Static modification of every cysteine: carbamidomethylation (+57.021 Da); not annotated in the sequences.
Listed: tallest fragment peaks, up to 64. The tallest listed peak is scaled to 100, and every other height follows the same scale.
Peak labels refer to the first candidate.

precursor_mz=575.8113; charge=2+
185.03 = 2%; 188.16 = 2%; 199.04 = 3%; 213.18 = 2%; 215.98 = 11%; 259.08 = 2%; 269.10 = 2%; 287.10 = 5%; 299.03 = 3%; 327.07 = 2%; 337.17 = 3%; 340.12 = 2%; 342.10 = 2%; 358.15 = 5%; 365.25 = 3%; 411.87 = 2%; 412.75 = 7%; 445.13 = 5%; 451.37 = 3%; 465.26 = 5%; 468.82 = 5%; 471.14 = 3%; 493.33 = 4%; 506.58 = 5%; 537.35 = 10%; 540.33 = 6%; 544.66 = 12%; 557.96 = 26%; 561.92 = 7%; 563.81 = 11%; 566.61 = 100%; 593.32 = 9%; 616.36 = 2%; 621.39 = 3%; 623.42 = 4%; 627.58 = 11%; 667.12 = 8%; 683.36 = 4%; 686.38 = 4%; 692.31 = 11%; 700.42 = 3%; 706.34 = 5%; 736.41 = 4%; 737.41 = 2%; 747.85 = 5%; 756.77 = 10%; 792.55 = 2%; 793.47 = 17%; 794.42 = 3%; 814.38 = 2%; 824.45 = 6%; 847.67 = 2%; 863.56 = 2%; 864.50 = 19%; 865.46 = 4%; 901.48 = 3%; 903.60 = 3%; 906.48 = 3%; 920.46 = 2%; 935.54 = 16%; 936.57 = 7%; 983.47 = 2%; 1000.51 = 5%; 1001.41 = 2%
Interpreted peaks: {"y2 +WK(+4.03)": 337.17, "y3 +Q": 465.26, "y4 +Q": 593.32, "y5 +L": 706.34, "y6 +S": 793.47, "y7 +A": 864.50, "y8 +A": 935.54, "b2 +NT": 215.98, "b3 +A": 287.10, "b4 +A": 358.15, "b5 +S": 445.13, "b7 +LQ": 686.38, "b8 +Q": 814.38, "b9 +W": 1000.51, "b2-17": 199.04, "b3-18": 269.10, "b4-18": 340.12, "b6-18": 540.33, "b9-17": 983.47, "a2": 188.16, "a3": 259.08, "prec-18^2+": 566.61, "y6 13C": 794.42, "y7 13C": 865.46, "y8 13C": 936.57, "b9 13C": 1001.41}
Candidates:
1. NTAASLQQWK(+4.03) - 0.99
Elemental formula: C50H75[2H]4N15O16
Monoisotopic mass: 1149.6080 Da
Precursor mass error: +0.0 ppm
Bond coverage: 8 of 9
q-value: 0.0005
Observed mass: 1149.608 Da
Residues the ladder does not order: N1-T2

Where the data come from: Origin (species): Homo sapiens. Sample details: strain: Flp-In T-REx 293; material: cells; time: 3 h induction. The proteins had been digested by trypsin. Run on LTQ Orbitrap Elite. The fragment scans are low resolution (about ±0.5 m/z).